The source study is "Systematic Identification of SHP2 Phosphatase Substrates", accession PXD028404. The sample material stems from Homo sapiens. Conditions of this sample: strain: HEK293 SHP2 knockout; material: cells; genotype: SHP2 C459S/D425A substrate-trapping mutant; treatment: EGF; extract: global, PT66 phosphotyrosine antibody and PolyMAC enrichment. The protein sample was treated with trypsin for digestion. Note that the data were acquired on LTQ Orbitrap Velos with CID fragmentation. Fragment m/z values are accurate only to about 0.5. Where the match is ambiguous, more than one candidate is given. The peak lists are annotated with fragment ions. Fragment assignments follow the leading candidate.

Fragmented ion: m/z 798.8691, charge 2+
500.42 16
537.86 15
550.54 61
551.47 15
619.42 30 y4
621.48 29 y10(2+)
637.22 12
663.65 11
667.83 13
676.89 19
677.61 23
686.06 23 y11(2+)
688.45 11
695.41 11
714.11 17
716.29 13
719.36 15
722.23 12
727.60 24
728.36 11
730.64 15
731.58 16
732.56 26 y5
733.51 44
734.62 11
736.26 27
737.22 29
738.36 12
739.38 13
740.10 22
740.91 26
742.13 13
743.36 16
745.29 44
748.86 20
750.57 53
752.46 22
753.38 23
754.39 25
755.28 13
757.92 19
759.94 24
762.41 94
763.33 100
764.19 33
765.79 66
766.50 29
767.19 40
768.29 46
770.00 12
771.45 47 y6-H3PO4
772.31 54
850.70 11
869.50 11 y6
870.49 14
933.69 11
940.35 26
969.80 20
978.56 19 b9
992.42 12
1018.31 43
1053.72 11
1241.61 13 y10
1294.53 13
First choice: LLEGEDAHLT(ph)QYK
Estimated confidence: tentative
Competing matches: LLEGEDAHLTQY(ph)K [doubtful]
Same sequence; the site is what is uncertain.
Source protein: Keratin, type I cytoskeletal 17 (KRT17, Q04695) | Position in protein: 387-399 | Neutral mass: 1595.724 Da